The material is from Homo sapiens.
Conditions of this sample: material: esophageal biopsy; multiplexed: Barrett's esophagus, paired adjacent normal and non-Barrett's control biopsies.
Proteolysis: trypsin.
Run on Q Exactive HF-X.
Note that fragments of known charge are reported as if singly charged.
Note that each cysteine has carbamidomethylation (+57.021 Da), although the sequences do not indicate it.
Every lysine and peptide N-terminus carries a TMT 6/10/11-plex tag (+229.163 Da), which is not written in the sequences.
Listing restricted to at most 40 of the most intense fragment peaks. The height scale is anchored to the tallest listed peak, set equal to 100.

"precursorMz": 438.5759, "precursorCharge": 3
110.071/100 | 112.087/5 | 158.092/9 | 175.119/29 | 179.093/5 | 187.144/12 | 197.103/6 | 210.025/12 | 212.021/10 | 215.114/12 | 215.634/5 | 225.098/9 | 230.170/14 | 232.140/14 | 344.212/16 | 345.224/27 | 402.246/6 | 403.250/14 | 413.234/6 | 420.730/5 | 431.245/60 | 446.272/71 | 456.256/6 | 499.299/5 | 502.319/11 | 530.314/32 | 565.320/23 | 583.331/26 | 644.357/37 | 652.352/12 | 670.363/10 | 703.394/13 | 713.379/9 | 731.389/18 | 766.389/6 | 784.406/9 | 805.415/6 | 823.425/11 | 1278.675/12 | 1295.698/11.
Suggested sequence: NSVNSHTIGR (99%)
Calculated monoisotopic mass: 1312.7051 Da
Share of listed intensity explained: 85%
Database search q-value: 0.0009
Precursor neutral mass: 1312.706 Da
Order not fixed by the main ion series: none
Annotated peaks: H immonium (110.071); R-NH3 immonium (112.087); y1-NH3 (158.092); y1 (175.119); internal-SH-CO (197.103); y2-NH3 (215.114); internal-SH (225.098); tag ion (230.170); y2 (232.140); b1 (344.212); y3 (345.224); a2 (403.250); b2-H2O (413.234); b2 (431.245); y4 (446.272); a3 (502.319); b3 (530.314); y5-H2O (565.320); y5 (583.331); b4 (644.357); y6-H2O (652.352); y6 (670.363); a5 (703.394); b5-H2O (713.379); b5 (731.389); y7-H2O (766.389); y7 (784.406)